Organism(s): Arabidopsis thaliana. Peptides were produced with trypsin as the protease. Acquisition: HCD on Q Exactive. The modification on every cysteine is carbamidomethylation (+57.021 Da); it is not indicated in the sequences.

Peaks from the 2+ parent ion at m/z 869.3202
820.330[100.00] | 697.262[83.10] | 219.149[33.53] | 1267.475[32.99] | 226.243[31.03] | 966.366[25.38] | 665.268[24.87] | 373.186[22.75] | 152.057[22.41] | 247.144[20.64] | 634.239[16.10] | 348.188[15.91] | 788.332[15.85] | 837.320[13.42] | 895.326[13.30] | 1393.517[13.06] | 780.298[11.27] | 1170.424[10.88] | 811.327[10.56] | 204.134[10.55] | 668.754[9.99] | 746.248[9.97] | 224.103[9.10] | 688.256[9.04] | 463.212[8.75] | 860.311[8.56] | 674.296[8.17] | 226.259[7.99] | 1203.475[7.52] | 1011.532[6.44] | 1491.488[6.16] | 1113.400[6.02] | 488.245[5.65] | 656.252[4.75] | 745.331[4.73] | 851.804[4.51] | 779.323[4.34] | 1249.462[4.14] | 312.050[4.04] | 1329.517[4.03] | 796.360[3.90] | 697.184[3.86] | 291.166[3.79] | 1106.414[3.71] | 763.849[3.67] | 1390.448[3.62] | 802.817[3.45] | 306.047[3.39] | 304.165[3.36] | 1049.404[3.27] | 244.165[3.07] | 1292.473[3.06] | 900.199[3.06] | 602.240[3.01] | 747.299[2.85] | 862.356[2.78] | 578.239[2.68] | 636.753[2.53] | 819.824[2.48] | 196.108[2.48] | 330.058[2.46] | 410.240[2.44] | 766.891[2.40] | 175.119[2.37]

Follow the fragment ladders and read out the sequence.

Converting the precursor at m/z 869.3202 (2+) to neutral mass gives 1736.626 Da.

From a start of water plus a proton (19.018), the y ions read from the C-terminal end:
y2 204.134: +185.116 = a gap that fits G + K (order open)
y3 291.166: +87.032 = S
y4 348.188: +57.022 = G
y5 463.212: +115.024 = D
y6 578.239: +115.027 = D
y7 665.268: +87.029 = S
y8 780.298: +115.030 = D
y9 895.326: +115.028 = D
y10 966.366: +71.040 = A
y11 1113.400: +147.034 = M(+15.99)
y12 1170.424: +57.024 = G
y13 1267.475: +97.051 = P
y 1491.488: +224.013 = a gap of unknown composition
From the end of the y ladder to the whole peptide (MH+): 246.15 = a gap that fits F + V (order open)

b ladder from the N-terminus, baseline proton = 1.007:
b2 247.144: +246.137 = a gap that fits F + V (order open)
b3 304.165: +57.021 = G
b 1390.448: +1086.283 = a gap of unknown composition

Across the two ladders, b 304.165 to the complement of y 1267.475: 167.00 = S(+79.97)

Reading, N- to C-terminus: [gap 246.137]GS(+79.97)PGM(+15.99)ADDSDDGS[gap 185.116] (unresolved stretches are given as masses).

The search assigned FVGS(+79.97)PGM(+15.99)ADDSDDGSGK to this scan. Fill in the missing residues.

The gap of 246.137 is FV, calculated 246.137.
The gap of 185.116 is GK, calculated 185.116.
Calculated mass 1736.624 Da; observed 1736.626 Da.

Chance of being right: 99%
Assigned peaks: 204.134 = y(2), 219.149 = a(2), 247.144 = b(2), 291.166 = y(3), 304.165 = b(3), 348.188 = y(4), 373.186 = b(4)-H3PO4, 463.212 = y(5), 578.239 = y(6), 602.240 = y(13)-CH4SO²⁺, 634.239 = y(13)²⁺, 665.268 = y(7), 668.754 = y(14)-H3PO4²⁺, 674.296 = b(7)-H3PO4, 697.262 = y(15)-H3PO4²⁺, 745.331 = b(8)-H3PO4, 746.248 = y(15)²⁺, 780.298 = y(8), 820.330 = parent-H3PO4²⁺, 837.320 = parent-CH4SO²⁺, 860.311 = parent-H2O²⁺, 895.326 = y(9), 966.366 = y(10), 1049.404 = y(11)-CH4SO, 1106.414 = y(12)-CH4SO, 1113.400 = y(11), 1170.424 = y(12), 1203.475 = y(13)-CH4SO, 1249.462 = y(13)-H2O, 1267.475 = y(13), 1292.473 = b(13)-H3PO4, 1390.448 = b(13), 1393.517 = y(15)-H3PO4, 1491.488 = y(15)